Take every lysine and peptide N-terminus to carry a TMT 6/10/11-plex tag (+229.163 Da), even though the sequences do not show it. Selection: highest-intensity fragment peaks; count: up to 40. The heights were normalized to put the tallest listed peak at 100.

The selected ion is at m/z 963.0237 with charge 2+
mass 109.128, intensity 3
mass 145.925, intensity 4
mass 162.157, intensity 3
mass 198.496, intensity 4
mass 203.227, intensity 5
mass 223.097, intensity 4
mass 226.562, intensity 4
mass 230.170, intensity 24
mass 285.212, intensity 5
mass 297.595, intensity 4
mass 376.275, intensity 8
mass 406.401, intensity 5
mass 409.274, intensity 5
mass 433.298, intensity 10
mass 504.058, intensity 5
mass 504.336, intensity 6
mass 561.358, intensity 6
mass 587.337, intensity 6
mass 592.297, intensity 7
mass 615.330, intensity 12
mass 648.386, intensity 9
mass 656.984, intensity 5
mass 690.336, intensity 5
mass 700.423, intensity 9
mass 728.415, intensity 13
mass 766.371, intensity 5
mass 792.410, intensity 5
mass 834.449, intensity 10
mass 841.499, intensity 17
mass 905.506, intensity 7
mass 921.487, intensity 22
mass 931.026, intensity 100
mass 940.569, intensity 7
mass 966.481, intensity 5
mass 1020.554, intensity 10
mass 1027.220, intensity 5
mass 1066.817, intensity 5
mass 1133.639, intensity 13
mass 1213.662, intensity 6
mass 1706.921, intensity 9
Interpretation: M[+15.9949]SQSIIVSGESGAGK, 99%
Modified residues: oxidation on M1; Elemental formula: C75[13C]8H143N19[15N]2O28S; Monoisotopic mass: 1924.0341 Da; Precursor mass error: -0.7 ppm; Bonds covered: 10 of 14; From protein: Unconventional myosin-VI (MYO6, A0A8C0MV85); Organism: Canis lupus
What each peak is: 931.026 = parent-CH4SO^2+ | 230.170 = tag ion | 921.487 = y8 | 841.499 = b6-CH4SO | 728.415 = b5-CH4SO | 1133.639 = y10 | 615.330 = b4-CH4SO | 1020.554 = y9 | 834.449 = y7 | 433.298 = y2 | 648.386 = y5 | 376.275 = y1 | 940.569 = b7-CH4SO | 905.506 = b6 | 592.297 = b3 | 561.358 = y4 | 504.336 = y3 | 1213.662 = b10-CH4SO | 792.410 = b5

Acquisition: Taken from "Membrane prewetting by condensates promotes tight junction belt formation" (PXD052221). Biological source: Canis lupus familiaris. APEX2 biotin-phenol labelling, SP3 digestion with trypsin, TMT10plex labelling, high-pH fractionation into 6 fractions, nanoLC on Orbitrap Fusion Lumos, data-dependent acquisition. Peptides were produced with trypsin as the protease. The mass spectrometer was Orbitrap Fusion Lumos.